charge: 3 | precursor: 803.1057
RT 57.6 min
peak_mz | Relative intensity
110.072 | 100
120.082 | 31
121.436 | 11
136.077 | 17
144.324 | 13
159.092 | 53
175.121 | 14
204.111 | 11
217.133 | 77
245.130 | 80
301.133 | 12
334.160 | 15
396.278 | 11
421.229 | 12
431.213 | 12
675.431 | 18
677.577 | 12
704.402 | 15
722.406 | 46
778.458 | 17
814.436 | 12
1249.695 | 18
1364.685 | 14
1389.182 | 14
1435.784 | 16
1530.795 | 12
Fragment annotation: 110.07 imm H, 120.08 imm F, 136.08 imm Y, 175.12 y1, 217.13 int PF-CO, 245.13 int PF, 421.23 b5-H2O++, 704.40 b4-H2O, 722.41 b4, 778.46 y6, 1249.70 y11, 1435.78 y13, 1530.80 b12
Call: [+304.2071]-QSTTHLADGPFAVLVDYIR [strong, 90%]
Modifications: a TMTpro tag on the N-terminus | Molecular formula: C103[13C]7H172N26[15N]2O32 | Theoretical neutral mass: 2406.2868 Da | Error: +3.5 ppm | Matched intensity: 69% | Bond coverage: 6 of 18 | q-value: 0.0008 | From protein: E3 ubiquitin-protein ligase HUWE1 (Huwe1, Q7TMY8) | Location: 3975-3993 | Observed mass: 2406.295 Da | Residues the ladder does not order: Q1-T4, H5-L6, A7-D8, G9-A12, L14-I18

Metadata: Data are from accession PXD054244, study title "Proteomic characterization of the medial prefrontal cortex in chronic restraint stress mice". The sample is from Mus musculus. Recorded for this sample: material: medial prefrontal cortex. The digesting enzyme was trypsin. Run on Orbitrap Fusion Lumos.